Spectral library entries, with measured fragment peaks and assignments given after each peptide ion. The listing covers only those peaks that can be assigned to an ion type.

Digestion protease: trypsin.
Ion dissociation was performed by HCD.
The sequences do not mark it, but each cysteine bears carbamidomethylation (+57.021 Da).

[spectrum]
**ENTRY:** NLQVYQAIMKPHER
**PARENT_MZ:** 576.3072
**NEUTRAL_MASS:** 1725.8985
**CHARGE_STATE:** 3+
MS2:
101.071 | 32 "immonium Q" / 110.071 | 15 "immonium H" / 136.075 | 54 "immonium Y" / 175.118 | 22 "y1" / 200.139 | 100 "a2" / 228.134 | 38 "b2" / 356.193 | 13 "b3" / 438.233 | 18 "b4-17" / 538.273 | 48 "y4" / 636.826 | 28 "y10^2" /
666.362 | 15 "y5" / 686.362 | 26 "y11^2" / 741.385 | 12 "y12-18^2" / 741.882 | 32 "y12-17^2" / 750.389 | 14 "y12^2" / 750.889 | 17 "y12^2+i" / 797.406 | 32 "y6" / 910.494 | 20 "y7" / 981.524 | 29 "y8" / 1109.585 | 13 "y9" /
1272.646 | 16 "y10"
Certainty: confident

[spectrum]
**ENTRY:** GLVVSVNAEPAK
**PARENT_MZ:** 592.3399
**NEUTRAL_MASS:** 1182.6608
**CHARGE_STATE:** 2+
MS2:
129.103 | 33 "y1-18" / 130.087 | 49 "y1-17" / 143.118 | 34 "a2" / 147.113 | 37 "y1" / 171.113 | 55 "b2" / 200.140 | 16 "y2-18" / 201.124 | 19 "y2-17" / 270.182 | 66 "b3" / 315.203 | 76 "y3" / 629.325 | 33 "y6" /
728.395 | 20 "y7" / 815.427 | 100 "y8" / 914.493 | 63 "y9"
Certainty: confident